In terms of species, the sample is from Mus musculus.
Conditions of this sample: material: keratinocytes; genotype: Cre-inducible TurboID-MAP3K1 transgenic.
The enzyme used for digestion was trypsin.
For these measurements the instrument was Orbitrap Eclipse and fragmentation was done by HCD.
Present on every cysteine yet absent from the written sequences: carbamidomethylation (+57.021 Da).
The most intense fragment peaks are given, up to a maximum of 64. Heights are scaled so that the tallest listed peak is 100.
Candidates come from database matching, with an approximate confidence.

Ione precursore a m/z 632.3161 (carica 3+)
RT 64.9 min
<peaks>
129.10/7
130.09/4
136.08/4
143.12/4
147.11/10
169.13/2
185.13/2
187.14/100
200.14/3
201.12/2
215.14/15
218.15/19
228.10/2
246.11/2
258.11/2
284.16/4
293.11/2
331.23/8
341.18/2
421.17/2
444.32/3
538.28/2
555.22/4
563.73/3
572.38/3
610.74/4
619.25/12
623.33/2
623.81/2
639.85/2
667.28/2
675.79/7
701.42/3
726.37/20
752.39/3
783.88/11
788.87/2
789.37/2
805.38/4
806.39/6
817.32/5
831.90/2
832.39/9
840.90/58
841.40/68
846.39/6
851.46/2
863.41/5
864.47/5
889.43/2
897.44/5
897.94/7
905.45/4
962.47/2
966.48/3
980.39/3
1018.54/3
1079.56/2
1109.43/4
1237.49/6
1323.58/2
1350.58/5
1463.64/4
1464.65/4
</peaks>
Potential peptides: no peptide assigned
Observed mass: 1893.926 Da